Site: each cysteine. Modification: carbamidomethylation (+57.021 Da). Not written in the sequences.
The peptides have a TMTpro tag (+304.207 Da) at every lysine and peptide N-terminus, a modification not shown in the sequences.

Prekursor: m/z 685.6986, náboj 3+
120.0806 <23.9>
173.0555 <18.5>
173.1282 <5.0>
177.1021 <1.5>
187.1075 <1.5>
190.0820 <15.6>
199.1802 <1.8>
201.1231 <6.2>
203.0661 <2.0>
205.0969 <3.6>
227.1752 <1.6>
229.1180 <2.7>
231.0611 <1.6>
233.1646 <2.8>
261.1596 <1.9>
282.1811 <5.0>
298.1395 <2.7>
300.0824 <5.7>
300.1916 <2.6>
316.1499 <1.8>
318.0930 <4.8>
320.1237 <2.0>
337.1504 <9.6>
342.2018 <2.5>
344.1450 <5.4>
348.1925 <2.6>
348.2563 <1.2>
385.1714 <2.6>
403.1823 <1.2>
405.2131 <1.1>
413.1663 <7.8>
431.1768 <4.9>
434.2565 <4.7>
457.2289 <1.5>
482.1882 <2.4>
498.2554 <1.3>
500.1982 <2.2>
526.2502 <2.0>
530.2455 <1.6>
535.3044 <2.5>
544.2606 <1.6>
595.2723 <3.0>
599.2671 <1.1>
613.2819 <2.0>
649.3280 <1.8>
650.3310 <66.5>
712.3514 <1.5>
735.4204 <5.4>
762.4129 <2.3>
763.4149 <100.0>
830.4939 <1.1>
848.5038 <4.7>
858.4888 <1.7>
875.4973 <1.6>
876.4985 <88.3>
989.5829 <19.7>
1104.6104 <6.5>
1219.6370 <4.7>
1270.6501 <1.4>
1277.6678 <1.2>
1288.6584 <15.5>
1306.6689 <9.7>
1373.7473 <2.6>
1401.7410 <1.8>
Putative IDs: {"ETDLLLDDSLVSLFGN": "99%"}
Elemental formula: C85[13C]7H148N18[15N]2O32; Intensity explained: 92%; Backbone bonds with an ion: 11 of 15; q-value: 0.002; From protein: Peroxiredoxin-5, mitochondrial (Prdx5, Q9R063); Neutral mass: 2054.074 Da
Explained peaks: 120.08 is imm. F | 173.06 is y2-NH3+ | 173.13 is SL-CO internal | 177.10 is FG-CO internal | 187.11 is VS internal | 190.08 is y2+ | 199.18 is LL-CO internal | 201.12 is SL internal | 203.07 is DS internal | 205.10 is FG internal | 227.18 is LL internal | 229.12 is DL internal | 231.06 is DD internal | 233.16 is LF-CO internal | 261.16 is LF internal | 282.18 is SLV-H2O internal | 298.14 is DSL-H2O internal | 300.08 is DDS-H2O internal | 300.19 is SLV internal | 316.15 is DSL internal | 318.09 is DDS internal | 320.12 is y3-NH3+ | 337.15 is y3+ | 342.20 is DLL internal | 344.15 is LDD internal | 348.19 is SLF internal | 405.21 is SLFG internal | 431.18 is LDDS internal | 434.26 is b1+ | 457.23 is LLDD internal | 535.30 is b2+ | 650.33 is b3+ | 735.42 is a4+ | 763.41 is b4+ | 848.50 is a5+ | 858.49 is b5-H2O+ | 876.50 is b5+ | 989.58 is b6+ | 1104.61 is b7+ | 1219.64 is b8+ | 1288.66 is b9-H2O+ | 1306.67 is b9+ | 1401.74 is b10-H2O+

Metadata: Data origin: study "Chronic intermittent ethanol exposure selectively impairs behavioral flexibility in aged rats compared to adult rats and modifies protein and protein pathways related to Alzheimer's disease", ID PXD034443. Sample organism: Rattus norvegicus. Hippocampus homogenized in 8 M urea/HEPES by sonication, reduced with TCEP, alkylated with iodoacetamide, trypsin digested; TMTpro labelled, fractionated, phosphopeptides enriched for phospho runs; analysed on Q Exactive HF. The sample: material: hippocampus; time: aged (70 weeks old at start); tmt mix: ethanol gavage and water gavage rats; fraction: 22. The digestion used trypsin. The experiment used Q Exactive HF as its mass spectrometer.